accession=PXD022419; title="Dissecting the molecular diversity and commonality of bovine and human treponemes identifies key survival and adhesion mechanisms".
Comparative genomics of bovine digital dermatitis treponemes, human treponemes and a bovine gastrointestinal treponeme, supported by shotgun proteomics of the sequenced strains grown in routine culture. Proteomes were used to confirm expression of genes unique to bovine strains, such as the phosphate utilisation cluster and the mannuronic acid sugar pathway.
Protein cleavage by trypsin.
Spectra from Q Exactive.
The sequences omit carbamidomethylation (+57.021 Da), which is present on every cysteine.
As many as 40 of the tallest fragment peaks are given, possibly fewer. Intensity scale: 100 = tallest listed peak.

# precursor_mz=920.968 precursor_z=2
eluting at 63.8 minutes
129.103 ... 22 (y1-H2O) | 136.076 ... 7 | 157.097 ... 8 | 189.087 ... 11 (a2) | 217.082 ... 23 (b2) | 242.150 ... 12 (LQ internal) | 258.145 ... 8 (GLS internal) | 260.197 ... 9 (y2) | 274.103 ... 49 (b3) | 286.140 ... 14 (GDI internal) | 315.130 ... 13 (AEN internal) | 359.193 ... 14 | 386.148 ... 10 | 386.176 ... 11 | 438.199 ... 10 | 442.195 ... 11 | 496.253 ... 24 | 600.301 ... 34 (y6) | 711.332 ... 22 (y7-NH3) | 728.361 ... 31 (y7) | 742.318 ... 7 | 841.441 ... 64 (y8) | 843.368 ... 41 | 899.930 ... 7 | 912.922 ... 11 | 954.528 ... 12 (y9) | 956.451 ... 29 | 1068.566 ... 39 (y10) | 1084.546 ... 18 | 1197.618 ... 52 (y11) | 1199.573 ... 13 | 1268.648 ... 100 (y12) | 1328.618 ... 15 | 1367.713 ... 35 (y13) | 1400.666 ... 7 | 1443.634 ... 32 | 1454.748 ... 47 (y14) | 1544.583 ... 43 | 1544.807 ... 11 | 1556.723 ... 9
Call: SEGLSVAENILQAN[Ammonia-loss]GDIK, probability 70%; or none of these, probability 30%